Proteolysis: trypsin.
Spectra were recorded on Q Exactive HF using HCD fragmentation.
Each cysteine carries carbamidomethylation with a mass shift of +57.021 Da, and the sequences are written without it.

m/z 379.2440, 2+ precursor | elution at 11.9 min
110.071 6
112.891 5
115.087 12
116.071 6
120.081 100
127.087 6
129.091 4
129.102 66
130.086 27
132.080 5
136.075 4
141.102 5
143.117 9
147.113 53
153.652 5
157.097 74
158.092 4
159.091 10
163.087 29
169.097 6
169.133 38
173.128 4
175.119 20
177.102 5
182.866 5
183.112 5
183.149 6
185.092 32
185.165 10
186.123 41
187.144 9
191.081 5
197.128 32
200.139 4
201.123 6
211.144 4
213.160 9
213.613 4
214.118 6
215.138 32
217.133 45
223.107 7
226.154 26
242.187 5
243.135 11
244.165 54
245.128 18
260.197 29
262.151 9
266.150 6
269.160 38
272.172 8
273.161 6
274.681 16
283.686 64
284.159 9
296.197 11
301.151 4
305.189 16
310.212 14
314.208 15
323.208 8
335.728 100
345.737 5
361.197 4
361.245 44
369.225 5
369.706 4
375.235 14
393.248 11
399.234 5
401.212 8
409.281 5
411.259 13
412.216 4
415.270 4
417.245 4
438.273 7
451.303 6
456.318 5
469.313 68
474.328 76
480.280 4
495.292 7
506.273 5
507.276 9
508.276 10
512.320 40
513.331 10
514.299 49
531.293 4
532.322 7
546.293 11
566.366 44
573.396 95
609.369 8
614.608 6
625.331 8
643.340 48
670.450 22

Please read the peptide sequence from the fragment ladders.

Neutral mass 756.473 Da (precursor m/z 379.2440, 2+).

y series (read from the C-terminus; start 19.018, water plus a proton):
y1 147.113: +128.095 = K
y2 260.197: +113.084 = L/I
y3 361.245: +101.048 = T
y4 474.328: +113.083 = L/I
y5 573.396: +99.068 = V
y6 670.450: +97.054 = P
MH+ exceeds the last y ion by 87.03, corresponding to S

b series (read from the N-terminus; start 1.007, a proton):
b2 185.092: +184.085 = maybe P + S; order not shown
b3 284.159: +99.067 = V

Calculated mass 756.475 Da; matched peptide SPVITLK. These steps cannot tell L from I.

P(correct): 0.99
Fragment annotation: y6^2 = 335.728, y5 = 573.396, y4 = 474.328, a2 = 157.097, y1-H2O = 129.102, y1 = 147.113, y3 = 361.245, b2 = 185.092, y2 = 260.197, y1-NH3 = 130.086, y6 = 670.450, int. VIT = 314.208, int. PVI = 310.212, int. PVIT = 411.259, int. VIT-H2O = 296.197, b3 = 284.159, b3-H2O = 266.150, y4-H2O = 456.318, y2-H2O = 242.187, b5-H2O = 480.280